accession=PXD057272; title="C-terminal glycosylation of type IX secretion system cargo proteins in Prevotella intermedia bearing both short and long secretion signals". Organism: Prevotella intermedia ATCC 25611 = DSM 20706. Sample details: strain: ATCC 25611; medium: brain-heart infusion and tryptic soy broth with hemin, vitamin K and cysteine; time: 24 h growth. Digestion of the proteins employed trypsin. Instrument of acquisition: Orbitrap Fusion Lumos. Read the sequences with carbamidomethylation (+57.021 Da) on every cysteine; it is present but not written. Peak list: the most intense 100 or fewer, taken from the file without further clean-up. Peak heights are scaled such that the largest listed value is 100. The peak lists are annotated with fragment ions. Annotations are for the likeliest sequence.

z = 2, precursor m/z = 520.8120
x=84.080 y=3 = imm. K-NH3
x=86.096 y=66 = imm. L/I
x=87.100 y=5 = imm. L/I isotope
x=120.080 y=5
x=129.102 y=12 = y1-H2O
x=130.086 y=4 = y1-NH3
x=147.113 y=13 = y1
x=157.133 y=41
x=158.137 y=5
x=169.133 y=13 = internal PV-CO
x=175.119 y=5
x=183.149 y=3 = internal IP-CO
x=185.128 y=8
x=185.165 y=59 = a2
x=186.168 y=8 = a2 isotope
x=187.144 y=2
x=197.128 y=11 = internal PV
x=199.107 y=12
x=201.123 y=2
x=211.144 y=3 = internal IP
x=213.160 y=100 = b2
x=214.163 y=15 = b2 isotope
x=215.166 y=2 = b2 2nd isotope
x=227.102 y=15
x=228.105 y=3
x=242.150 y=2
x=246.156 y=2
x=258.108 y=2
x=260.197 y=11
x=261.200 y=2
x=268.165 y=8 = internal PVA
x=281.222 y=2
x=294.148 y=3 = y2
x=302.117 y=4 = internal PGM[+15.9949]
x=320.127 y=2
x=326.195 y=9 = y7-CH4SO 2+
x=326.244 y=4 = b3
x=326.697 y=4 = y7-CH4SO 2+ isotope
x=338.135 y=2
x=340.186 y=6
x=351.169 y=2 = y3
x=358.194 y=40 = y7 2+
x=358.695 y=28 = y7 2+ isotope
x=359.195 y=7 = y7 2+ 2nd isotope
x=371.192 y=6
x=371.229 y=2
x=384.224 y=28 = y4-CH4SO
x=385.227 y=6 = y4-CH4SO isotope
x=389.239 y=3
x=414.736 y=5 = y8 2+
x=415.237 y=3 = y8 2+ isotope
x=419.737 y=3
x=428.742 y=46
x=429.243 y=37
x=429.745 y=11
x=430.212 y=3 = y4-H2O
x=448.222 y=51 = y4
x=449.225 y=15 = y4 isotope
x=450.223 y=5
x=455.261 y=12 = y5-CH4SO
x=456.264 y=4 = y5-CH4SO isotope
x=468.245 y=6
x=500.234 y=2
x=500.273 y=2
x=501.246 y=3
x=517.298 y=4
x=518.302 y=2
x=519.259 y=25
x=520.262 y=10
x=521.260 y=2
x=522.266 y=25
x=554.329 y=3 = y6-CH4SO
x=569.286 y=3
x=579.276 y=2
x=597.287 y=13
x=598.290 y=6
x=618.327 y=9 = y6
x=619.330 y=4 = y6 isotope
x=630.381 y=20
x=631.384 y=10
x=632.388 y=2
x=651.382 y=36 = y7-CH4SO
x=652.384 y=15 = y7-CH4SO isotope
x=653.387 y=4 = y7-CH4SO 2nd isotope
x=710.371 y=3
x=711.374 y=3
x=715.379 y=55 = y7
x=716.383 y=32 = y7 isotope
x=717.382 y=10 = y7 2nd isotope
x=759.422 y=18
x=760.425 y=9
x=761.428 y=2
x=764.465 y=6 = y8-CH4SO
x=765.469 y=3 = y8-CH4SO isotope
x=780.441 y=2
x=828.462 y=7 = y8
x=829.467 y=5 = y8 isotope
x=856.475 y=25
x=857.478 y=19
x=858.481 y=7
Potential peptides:
* LVIPVAPGM[+15.9949]K | 0.99
Elemental formula: C48H85N11O12S; Calculated mass: 1039.6100 Da; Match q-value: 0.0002; Neutral mass: 1039.609 Da; Residues the ladder does not order: L1-V2, V5-A6
Likely also present: AIPELQEIK [z=2] - b2 185.128, y2 260.197, y3 389.239, y4 517.298, y5 630.381, y6 759.422, y7 856.475